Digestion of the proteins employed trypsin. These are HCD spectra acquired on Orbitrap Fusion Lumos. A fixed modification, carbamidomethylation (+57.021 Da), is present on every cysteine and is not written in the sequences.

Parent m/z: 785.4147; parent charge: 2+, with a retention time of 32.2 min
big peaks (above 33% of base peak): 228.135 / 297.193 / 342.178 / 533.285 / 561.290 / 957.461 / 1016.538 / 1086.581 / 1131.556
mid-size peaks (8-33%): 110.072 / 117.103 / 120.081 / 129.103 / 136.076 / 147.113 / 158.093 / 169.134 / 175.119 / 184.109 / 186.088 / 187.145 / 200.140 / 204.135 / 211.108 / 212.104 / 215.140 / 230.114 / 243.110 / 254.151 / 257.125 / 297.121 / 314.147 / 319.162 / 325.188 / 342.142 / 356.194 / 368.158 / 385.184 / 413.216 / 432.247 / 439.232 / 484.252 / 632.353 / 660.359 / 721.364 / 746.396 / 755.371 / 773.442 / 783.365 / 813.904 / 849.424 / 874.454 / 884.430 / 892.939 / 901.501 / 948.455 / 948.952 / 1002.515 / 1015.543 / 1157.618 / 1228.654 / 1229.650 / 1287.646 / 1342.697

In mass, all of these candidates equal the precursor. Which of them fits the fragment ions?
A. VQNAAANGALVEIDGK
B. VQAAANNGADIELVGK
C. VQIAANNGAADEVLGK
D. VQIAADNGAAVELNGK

Pick A, VQNAAANGALVEIDGK.

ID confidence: 99%
Peak labels: 147.113 -> y1 +K, 204.135 -> y2 +G, 319.162 -> y3 +D, 432.247 -> y4 +I, 561.290 -> y5 +E, 660.359 -> y6 +V, 773.442 -> y7 +L, 901.501 -> y9 +GA, 1015.543 -> y10 +N, 1086.581 -> y11 +A, 1157.618 -> y12 +A, 1228.654 -> y13 +A, 1342.697 -> y14 +N, 228.135 -> b2 +VQ, 342.178 -> b3 +N, 413.216 -> b4 +A, 484.252 -> b5 +A, 129.103 -> y1-H2O, 211.108 -> b2-NH3, 200.140 -> a2, 243.110 -> int. ANG, 257.125 -> int. NAA, 314.147 -> int. QNA, 356.194 -> int. NGAL, 385.184 -> int. QNAA, 1016.538 -> y10 isotope, 1229.650 -> y13 isotope